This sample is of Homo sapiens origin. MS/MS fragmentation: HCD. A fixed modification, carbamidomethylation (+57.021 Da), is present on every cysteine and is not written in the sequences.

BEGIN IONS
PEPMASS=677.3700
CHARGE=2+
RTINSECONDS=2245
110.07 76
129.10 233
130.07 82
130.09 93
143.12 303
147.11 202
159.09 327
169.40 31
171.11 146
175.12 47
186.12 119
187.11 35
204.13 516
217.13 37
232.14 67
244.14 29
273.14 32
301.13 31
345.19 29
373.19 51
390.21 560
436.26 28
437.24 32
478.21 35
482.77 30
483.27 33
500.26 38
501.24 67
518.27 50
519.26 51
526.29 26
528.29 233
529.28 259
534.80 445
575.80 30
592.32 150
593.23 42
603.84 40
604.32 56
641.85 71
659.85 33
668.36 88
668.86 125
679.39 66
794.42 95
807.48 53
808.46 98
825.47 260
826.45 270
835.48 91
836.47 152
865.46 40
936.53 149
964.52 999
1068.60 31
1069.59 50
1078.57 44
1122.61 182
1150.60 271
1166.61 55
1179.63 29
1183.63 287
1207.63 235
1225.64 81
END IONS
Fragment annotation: 964.52 -> b9, 390.21 -> y3, 204.13 -> y2, 534.80 -> y9++, 159.09 -> imm(W), 143.12 -> a2, 1183.63 -> y10, 1150.60 -> b10, 825.47 -> y7, 529.28 -> b5, 1207.63 -> b11, 129.10 -> y1-H2O, 147.11 -> y1, 1122.61 -> a10, 836.47 -> b8, 592.32 -> y10++, 936.53 -> a9, 171.11 -> b2, 668.86 -> p-NH3++, 186.12 -> y2-H2O, 130.09 -> y1-NH3, 668.36 -> p-H2O++, 641.85 -> y11++, 501.24 -> y4-NH3, 604.32 -> b11++, 1166.61 -> y10-NH3, 373.19 -> y3-NH3, 518.27 -> y4, 500.26 -> y4-H2O, 187.11 -> y2-NH3, 483.27 -> b9++ M+1, 1068.60 -> y9, 482.77 -> b9++, 575.80 -> b10++, 244.14 -> int(SR), 1179.63 -> a11, 436.26 -> int(PPLQ), 526.29 -> y9-NH3++
Rank 1: AVN(deam)SRPPLQWGK
Assignment confidence: very strong
Molecular formula: C61H96N18O17
Theoretical neutral mass: 1352.7201 Da
Explained intensity: 79%
Backbone bonds with an ion: 8 of 11
Precursor neutral mass: 1352.725 Da
Order not shown by the fragments: S4-R5, P6-L8